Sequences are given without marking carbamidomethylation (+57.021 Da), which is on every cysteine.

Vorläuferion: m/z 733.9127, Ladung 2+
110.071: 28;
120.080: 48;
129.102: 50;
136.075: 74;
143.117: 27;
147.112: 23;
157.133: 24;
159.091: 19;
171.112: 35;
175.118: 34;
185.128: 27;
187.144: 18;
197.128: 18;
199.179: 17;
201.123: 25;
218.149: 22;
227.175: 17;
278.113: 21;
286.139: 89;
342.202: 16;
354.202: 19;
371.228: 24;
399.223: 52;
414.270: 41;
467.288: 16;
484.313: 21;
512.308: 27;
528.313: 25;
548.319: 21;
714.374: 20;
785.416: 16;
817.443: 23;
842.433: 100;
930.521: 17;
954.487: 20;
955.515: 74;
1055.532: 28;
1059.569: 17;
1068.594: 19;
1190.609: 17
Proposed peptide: GLDLLLGAADNPVAK (prob. 0.99)
Mods: none
Calculated mass: 1465.8140 Da
Error: -2.2 ppm
Matched intensity: 62%
Bonds covered: 11 of 14
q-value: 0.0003
Observed mass: 1465.811 Da
Labelled peaks: 147.112 is y1 +K; 218.149 is y2 +A; 414.270 is y4 +PV; 528.313 is y5 +N; 714.374 is y7 +AD; 785.416 is y8 +A; 842.433 is y9 +G; 955.515 is y10 +L; 1068.594 is y11 +L; 171.112 is b2 +GL; 286.139 is b3 +D; 399.223 is b4 +L; 512.308 is b5 +L; 129.102 is y1-H2O; 201.123 is y2-NH3; 143.117 is a2; 371.228 is a4; 484.313 is a5; 197.128 is PV internal; 199.179 is LL-CO internal; 227.175 is LL internal; 342.202 is LDL internal

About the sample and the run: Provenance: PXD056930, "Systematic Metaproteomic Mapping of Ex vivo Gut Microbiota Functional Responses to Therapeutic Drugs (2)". Recorded for this sample: organism: human gut metagenome; material: feces (ex vivo cultured gut microbiota). The protease here was trypsin. Fragmentation was carried out by HCD, with Orbitrap Exploris 480 as the instrument.